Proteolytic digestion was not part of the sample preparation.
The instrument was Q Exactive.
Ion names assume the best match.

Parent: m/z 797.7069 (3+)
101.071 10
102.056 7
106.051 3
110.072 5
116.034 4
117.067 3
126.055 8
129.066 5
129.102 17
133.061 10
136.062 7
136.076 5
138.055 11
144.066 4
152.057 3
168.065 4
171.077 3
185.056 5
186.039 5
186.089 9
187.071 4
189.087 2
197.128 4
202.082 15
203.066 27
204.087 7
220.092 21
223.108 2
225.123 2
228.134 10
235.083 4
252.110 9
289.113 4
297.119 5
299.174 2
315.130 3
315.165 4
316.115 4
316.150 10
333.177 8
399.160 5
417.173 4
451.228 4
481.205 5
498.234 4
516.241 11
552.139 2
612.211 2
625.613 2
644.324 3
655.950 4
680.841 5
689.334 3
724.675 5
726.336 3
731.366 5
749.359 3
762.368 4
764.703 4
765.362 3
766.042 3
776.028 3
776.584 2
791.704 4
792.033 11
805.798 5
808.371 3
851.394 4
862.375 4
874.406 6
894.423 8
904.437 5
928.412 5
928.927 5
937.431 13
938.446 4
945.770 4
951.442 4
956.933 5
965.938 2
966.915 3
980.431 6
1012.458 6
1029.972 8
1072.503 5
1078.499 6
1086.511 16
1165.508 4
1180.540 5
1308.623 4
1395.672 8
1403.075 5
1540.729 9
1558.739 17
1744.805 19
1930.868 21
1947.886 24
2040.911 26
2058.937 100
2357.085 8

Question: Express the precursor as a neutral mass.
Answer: 2390.099 Da, where the mass equals 3 times (m/z − 1.00728).

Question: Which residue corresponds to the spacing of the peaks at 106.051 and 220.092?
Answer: They sit 114.041 apart, and that matches asparagine (N) (residue mass 114.043).

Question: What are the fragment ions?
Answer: [(106.051, "y1 +S"), (220.092, "y2 +N"), (333.177, "y3 +L"), (874.406, "y16(2+)"), (938.446, "y17(2+) +K"), (202.082, "b3 +SGG"), (289.113, "b4 +S"), (417.173, "b5 +Q"), (516.241, "b6 +V"), (644.324, "b7 +K"), (731.366, "b8 +S"), (894.423, "b9 +Y"), (951.442, "b10 +G"), (1180.540, "b12 +QT"), (1395.672, "b14 +KS"), (1558.739, "b15 +Y"), (1744.805, "b17 +GE"), (937.431, "b18(2+) +E"), (1930.868, "b19 +G"), (965.938, "b19(2+)"), (2058.937, "b20 +Q"), (1029.972, "b20(2+)"), (1086.511, "b21(2+) +L"), (203.066, "y2-17"), (315.165, "y3-18"), (316.150, "y3-17"), (399.160, "b5-18"), (498.234, "b6-18"), (689.334, "b14-18(2+)"), (1540.729, "b15-18"), (928.412, "b18-18(2+)"), (928.927, "b18-17(2+)"), (956.933, "b19-18(2+)"), (2040.911, "b20-18"), (117.067, "a2"), (791.704, "parent-18(3+)"), (792.033, "parent-17(3+)"), (186.089, "int(GQ)"), (187.071, "int(GE)"), (228.134, "int(QV)"), (297.119, "int(EGQ-18)"), (315.130, "int(EGQ)"), (316.115, "int(GEE)"), (101.071, "Imm-Q"), (102.056, "Imm-E"), (136.076, "Imm-Y")]

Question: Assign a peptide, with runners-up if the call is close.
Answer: {"SGGSQVKSYGQTKSYGEEGQLNS": "99%"}

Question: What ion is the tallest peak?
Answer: The ion observed at m/z 2058.937 is b20. It represents the first 20 residues (SGGSQVKSYGQTKSYGEEGQ), charge 1+.